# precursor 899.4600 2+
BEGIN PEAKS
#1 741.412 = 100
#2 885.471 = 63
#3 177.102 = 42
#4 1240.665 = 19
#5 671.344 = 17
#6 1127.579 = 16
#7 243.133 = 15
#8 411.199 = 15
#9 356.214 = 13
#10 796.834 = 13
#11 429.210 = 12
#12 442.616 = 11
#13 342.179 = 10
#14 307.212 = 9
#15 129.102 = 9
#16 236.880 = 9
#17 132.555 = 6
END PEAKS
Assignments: 741.412 y(7) | 885.471 y(9) | 1127.579 y(11) | 1240.665 y(12) | 429.210 b(3) | 671.344 b(5) | 129.102 y(1)-H2O | 411.199 b(3)-H2O | 243.133 int(LE) | 356.214 int(LEL)
Assignment: EWLELLEGSPPAESLK - 90%
Mods: none
Precursor error: -7.9 ppm
Backbone bonds with an ion: 5 of 15
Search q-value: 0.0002
Observed mass: 1796.905 Da
Stretches of unproven order: E1-L3, L6-E7, G8-S9, P10-K16

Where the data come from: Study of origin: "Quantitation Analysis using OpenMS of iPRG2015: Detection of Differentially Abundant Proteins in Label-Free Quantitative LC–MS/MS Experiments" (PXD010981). The sample analysed here came from Saccharomyces cerevisiae. Protease for the digest: trypsin. MS2 spectra: HCD, acquired on Q Exactive.